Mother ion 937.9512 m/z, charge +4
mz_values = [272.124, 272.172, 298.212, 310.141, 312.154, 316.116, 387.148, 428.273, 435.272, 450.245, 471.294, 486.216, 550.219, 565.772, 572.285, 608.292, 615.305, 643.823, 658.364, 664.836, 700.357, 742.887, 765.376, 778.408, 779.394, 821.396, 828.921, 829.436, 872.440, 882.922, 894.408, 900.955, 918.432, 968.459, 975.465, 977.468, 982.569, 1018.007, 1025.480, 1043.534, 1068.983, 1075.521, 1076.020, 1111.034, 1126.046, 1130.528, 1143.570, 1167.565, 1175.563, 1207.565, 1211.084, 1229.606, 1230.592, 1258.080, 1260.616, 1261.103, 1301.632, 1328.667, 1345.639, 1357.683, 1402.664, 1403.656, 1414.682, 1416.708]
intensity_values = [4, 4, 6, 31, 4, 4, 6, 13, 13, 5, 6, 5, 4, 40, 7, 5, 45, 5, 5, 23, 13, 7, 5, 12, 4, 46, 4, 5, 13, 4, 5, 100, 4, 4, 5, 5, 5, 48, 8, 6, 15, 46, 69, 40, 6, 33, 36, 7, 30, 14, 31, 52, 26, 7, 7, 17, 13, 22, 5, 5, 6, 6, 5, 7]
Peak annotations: 272.172 = y2 +PR | 428.273 = y3 +R | 658.364 = y5 +TE | 742.887 = y12^2 | 778.408 = y13^2 +A | 828.921 = y14^2 +T | 872.440 = y15^2 +S | 900.955 = y16^2 +G | 1018.007 = y18^2 +YA | 1075.521 = y19^2 +D | 1111.034 = y20^2 +A | 1175.563 = y21^2 +E | 1211.084 = y22^2 +A | 1260.616 = y23^2 +V | 298.212 = b3 +IIA | 435.272 = b4 +H | 821.396 = b7 +PEC(+57.02) | 918.432 = b8 +P | 1130.528 = b10 +PD | 565.772 = b10^2 | 1229.606 = b11 +V | 615.305 = b11^2 | 1328.667 = b12 +V | 664.836 = b12^2 | 700.357 = b13^2 +A | 1301.632 = b25-H2O^2 | 272.124 = internal AEA | 310.141 = internal PPD | 312.154 = internal PDV | 316.116 = internal EAD | 1076.020 = y19^2+i
First choice: IIAHPEC(+57.02)PPDVVAEADYAGSTANIQGWVETERPR
Match probability: 0.90
Other contenders: none close
Formula: C163H250N46O54S | Explained intensity: 75% | Bonds covered: 19 of 33 | Protein: Quinolinate synthase (nadA, A1BAF2) | Location: 239-272 | Precursor neutral mass: 3747.776 Da

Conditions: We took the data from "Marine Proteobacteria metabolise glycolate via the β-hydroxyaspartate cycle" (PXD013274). The sample under study is from Paracoccus denitrificans PD1222. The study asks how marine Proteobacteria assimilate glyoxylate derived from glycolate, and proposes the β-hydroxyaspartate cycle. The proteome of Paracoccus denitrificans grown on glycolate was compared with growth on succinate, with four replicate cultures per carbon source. Experimental condition: strain: PD1222; material: cells; time: mid-exponential phase; extract: SDS lysate, tryptic peptides (SP3). The sample was digested using trypsin. For these measurements the instrument was Q Exactive.